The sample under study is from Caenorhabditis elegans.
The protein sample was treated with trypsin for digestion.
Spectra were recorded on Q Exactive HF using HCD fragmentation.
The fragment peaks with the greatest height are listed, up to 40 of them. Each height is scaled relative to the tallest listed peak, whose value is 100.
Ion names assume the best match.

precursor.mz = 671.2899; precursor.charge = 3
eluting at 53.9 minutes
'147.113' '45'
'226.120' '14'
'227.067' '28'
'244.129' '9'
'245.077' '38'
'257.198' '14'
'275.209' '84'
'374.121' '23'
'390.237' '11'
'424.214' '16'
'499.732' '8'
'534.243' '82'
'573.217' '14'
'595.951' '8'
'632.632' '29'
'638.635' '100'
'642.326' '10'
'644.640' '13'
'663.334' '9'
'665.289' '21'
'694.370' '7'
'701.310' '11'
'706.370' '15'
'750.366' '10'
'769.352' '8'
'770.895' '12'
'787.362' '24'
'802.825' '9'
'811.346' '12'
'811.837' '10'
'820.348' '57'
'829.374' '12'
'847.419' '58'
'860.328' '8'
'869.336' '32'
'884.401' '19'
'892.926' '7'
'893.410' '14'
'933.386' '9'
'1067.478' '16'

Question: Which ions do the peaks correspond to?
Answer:
y1 147.113
b2-H2O 227.067
internal DK 244.129
b2 245.077
y2-H2O 257.198
y2 275.209
b3 374.121
y3 390.237
y8++ 424.214
b8++ 499.732
b9-H3PO4++ 534.243
internal PSGSED 573.217
prec-H3PO4+++ 638.635
y12-H3PO4++ 642.326
y6 663.334
prec-H2O+++ 665.289
y13-H3PO4++ 706.370
y7 750.366
b6-H2O 769.352
y14-H3PO4++ 770.895
b6 787.362
b14-H2O++ 802.825
b15-H3PO4++ 820.348
y8 847.419
b15-H2O++ 860.328
b15++ 869.336
y16-H3PO4++ 892.926
b16++ 933.386
b9-H3PO4 1067.478

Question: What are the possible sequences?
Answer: [Acetyl]-SDEEKRPNS[Phospho]PSGSEDKK [high, 99%]

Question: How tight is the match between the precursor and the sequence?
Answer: By calculation the m/z is 671.2917, which means an error of -2.6 ppm.

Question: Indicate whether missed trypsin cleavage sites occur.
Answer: Yes, 2: after K5 and K16.

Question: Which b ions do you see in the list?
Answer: b2, b3, b6, b8, b15 and b16.